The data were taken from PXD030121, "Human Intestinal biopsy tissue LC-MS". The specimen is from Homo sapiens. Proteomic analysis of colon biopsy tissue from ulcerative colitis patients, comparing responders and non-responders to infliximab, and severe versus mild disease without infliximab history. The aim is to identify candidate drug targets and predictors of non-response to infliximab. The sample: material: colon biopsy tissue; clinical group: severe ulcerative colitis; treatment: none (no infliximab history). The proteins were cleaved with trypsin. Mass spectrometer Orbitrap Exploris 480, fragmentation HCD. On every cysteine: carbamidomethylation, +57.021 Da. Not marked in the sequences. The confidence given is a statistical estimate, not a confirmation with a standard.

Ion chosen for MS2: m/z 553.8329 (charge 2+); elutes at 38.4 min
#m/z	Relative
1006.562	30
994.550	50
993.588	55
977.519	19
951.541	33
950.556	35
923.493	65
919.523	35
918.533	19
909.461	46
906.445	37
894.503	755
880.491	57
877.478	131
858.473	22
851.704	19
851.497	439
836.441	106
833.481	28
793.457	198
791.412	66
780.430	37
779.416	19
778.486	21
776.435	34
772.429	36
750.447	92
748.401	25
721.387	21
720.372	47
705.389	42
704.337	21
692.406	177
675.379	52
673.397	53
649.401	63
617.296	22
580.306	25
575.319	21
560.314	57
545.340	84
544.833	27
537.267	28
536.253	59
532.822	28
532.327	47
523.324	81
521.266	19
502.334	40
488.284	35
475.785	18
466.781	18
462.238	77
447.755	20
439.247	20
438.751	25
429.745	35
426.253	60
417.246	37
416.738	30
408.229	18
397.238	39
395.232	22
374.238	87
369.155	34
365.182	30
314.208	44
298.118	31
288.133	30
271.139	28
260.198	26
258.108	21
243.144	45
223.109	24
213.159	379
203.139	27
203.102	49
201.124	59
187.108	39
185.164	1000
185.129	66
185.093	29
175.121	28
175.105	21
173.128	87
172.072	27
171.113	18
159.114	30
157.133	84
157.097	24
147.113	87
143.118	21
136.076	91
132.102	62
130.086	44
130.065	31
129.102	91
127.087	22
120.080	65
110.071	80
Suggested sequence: LVTTFK(carb)NIK
P(correct): 0.90
Formula: C51H87N13O14
Error: +1.5 ppm
Explained intensity: 52%
Backbone bonds with an ion: 7 of 8
Order taken from the database: L1-V2
Fragment assignments: 120.080 = imm. F | 129.102 = y(1)-H2O | 130.086 = y(1)-NH3 | 147.113 = y(1) | 173.128 = int. VT-CO | 185.093 = int. TT-H2O | 185.164 = a(2) | 201.124 = int. VT | 203.102 = int. TT | 213.159 = b(2) | 260.198 = y(2) | 314.208 = b(3) | 374.238 = y(3) | 438.751 = y(7)-H2O^2 | 439.247 = y(7)-NH3^2 | 447.755 = y(7)^2 | 488.284 = y(8)-H2O^2 | 544.833 = precursor-H2O^2 | 545.340 = y(4) | 675.379 = y(5)-NH3 | 692.406 = y(5) | 776.435 = y(6)-NH3 | 793.457 = y(6) | 877.478 = y(7)-NH3 | 894.503 = y(7)